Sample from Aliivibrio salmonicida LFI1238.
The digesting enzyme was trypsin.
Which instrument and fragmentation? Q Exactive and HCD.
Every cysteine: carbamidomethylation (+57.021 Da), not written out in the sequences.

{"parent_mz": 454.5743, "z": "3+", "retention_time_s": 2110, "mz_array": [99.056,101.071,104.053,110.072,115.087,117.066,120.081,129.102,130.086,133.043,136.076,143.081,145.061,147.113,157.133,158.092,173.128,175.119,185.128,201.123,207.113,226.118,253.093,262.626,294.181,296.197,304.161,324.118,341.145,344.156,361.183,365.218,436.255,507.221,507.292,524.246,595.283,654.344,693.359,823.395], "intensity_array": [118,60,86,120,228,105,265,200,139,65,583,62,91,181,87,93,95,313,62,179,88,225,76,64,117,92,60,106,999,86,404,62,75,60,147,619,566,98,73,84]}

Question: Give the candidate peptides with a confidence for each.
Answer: LSIPQDLAYGER
Reliability: near certain, 99%
Not ruled out: n/a

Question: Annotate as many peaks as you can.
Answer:
mz,ion
101.071,immonium Q
136.076,immonium Y
157.133,LA-CO internal
158.092,y1-NH3
173.128,a2
175.119,y1
185.128,LA internal
201.123,b2
226.118,PQ internal
262.626,y4²⁺
296.197,b3-H2O
304.161,y2
341.145,PQD internal
344.156,y3-NH3
361.183,y3
507.221,y4-NH3
524.246,y4
595.283,y5
654.344,b6
823.395,y7

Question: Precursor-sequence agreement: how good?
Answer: Error in ppm: +1.8 (calculated m/z 454.5735).

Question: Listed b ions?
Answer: b2 and b6.

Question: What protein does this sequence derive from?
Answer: Peptidyl-prolyl cis-trans isomerase (fklB, B6ELM8), residues 173 to 184.